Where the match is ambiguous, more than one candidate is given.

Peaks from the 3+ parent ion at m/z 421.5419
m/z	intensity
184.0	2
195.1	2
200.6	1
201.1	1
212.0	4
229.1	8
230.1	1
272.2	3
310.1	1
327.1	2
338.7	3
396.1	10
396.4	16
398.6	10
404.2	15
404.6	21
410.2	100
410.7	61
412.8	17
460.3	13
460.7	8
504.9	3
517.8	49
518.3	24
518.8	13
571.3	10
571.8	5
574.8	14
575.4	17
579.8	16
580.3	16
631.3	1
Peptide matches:
- NNDDQYLKPR - 99%
Modified residues: none
Molecular formula: C53H83N17O19
Precursor mass error: -1.0 ppm
Matched intensity: 20%
Bond coverage: 5 of 9
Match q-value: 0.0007
Source protein: Putative ATP-dependent RNA helicase YLR419W (YLR419W, Q06698)
Position in protein: 821-830
Precursor neutral mass: 1261.604 Da
Stretches of unproven order: D4-Q5, Y6-K8, P9-R10
Peak labels: 272.2 y2 | 338.7 y5++ | 460.3 y7++ | 517.8 y8++ | 574.8 y9++ | 229.1 b2 | 212.0 b2-NH3

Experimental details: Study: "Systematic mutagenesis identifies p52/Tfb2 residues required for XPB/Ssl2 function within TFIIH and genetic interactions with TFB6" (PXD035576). Sample from Saccharomyces cerevisiae. Conditions of this sample: material: Rad3-protein A immunoprecipitate (TFIIH) from whole-cell extract; medium: CSM minus leucine; extract: IgG pull-down, TEV elution, trypsin digest. Enzymatic digestion was performed using trypsin. Recorded on Orbitrap Eclipse. MS2 resolution: low (0.5 m/z tolerance).